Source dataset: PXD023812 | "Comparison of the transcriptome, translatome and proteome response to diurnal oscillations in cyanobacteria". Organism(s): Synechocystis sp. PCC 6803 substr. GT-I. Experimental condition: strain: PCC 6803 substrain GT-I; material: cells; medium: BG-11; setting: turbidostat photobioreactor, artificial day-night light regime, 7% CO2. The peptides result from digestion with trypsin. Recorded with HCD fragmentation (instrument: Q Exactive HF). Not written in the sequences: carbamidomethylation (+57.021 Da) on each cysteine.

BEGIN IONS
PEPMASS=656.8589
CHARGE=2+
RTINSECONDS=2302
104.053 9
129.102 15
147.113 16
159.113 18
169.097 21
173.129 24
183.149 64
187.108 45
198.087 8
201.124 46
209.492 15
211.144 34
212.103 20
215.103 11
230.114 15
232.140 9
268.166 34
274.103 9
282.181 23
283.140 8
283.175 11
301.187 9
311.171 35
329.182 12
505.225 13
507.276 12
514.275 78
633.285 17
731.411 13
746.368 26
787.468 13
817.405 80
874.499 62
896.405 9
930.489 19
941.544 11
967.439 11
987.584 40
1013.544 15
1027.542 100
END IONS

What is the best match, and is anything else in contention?
VSVPIAIQDQDK (99%)

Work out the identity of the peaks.
y1 = 147.113; y4 = 505.225; y5 = 633.285; y6 = 746.368; y7 = 817.405; y8 = 930.489; y9 = 1027.542; y9(2+) = 514.275; b2 = 187.108; y1-H2O = 129.102; b2-H2O = 169.097; b3-H2O = 268.166; a2 = 159.113; int. PI-CO = 183.149; int. PI = 211.144; int. PIA = 282.181